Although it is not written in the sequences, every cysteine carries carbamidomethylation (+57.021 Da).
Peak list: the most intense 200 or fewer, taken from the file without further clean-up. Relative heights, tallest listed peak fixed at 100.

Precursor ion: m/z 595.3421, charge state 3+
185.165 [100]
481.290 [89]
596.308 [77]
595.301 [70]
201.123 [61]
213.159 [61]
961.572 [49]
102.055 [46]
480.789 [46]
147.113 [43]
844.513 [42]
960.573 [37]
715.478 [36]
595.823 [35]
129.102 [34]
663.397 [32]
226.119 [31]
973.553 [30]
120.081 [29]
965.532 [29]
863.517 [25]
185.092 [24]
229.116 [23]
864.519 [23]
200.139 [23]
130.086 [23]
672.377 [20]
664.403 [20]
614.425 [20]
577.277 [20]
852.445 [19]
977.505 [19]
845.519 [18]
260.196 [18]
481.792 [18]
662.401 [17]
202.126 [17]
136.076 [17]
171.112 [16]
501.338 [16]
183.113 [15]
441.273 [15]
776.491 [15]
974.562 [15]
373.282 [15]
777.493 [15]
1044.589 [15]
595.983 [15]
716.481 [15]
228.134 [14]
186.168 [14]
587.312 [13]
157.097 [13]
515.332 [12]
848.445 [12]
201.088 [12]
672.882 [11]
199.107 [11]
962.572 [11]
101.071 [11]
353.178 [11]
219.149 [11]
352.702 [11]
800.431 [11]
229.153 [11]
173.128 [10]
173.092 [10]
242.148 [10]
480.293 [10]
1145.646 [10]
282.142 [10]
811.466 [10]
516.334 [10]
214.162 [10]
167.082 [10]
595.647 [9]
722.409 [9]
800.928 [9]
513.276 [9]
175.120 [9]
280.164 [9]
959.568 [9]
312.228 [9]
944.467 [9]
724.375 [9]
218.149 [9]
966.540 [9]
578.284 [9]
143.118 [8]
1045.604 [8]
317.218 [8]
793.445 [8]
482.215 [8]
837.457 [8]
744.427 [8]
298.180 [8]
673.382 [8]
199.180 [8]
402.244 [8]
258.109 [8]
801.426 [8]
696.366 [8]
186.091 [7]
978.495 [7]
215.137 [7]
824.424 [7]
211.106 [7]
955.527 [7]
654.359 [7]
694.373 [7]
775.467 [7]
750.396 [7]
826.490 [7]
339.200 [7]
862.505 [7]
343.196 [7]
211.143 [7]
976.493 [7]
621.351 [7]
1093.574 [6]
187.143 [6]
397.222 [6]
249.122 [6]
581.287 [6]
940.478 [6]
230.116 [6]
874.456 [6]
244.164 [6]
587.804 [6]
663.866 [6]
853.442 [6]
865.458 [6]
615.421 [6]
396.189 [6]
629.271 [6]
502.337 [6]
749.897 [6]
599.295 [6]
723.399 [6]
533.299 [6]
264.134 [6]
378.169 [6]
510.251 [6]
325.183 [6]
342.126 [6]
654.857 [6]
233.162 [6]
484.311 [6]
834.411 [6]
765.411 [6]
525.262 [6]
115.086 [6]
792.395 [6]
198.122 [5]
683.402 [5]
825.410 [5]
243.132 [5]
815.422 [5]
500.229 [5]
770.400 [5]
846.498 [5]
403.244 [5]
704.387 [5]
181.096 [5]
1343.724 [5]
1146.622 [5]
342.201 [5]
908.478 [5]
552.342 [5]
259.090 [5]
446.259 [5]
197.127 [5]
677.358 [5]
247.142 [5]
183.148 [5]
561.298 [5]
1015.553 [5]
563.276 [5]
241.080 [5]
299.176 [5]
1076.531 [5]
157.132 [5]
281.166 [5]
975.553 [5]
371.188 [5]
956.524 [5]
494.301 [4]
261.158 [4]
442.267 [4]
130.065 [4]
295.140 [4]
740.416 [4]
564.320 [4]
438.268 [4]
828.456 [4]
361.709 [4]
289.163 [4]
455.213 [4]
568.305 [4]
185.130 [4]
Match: VIVEPTTAEETLQILK
How sure: 0.99
Next best: none
Monoisotopic mass: 1782.9979 Da
Cleavages seen: 13 of 15
Measured neutral mass: 1783.004 Da
Residues the ladder does not order: V1-I2, P5-T6
Peaks accounted for: 147.113 y1 +K, 260.196 y2 +L, 373.282 y3 +I, 187.143 y3 2+, 501.338 y4 +Q, 614.425 y5 +L, 715.478 y6 +T, 844.513 y7 +E, 973.553 y8 +E, 1044.589 y9 +A, 1145.646 y10 +T, 1343.724 y12 +PT, 672.377 y12 2+, 213.159 b2 +VI, 312.228 b3 +V, 441.273 b4 +E, 740.416 b7 +PTT, 811.466 b8 +A, 129.102 y1-H2O, 130.086 y1-NH3, 484.311 y4-NH3, 826.490 y7-H2O, 955.527 y8-H2O, 564.320 y10-H2O 2+, 663.866 y12-NH3 2+, 621.351 b6-H2O, 722.409 b7-H2O, 793.445 b8-H2O, 185.165 a2, 342.201 internal-IVE, 343.196 internal-TLQ, 101.071 immonium Q, 102.055 immonium E, 186.168 a2 iso1, 214.162 b2 iso1, 502.337 y4 iso1, 672.882 y12 2+ iso1, 673.382 y12 2+ iso2, 716.481 y6 iso1, 845.519 y7 iso1, 956.524 y8-H2O iso1, 974.562 y8 iso1
Likely also present: EVPSLFLINR [z=2] - 175.120 y1, 229.116 b2, 289.163 y2, 402.244 y3, 515.332 y4, 662.401 y5, 959.568 y8

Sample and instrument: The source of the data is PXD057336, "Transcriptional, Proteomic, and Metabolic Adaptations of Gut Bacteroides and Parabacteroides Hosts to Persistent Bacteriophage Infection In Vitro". Digestion protease: trypsin. The mass spectrometer used was Orbitrap Exploris 480, with HCD as the fragmentation method.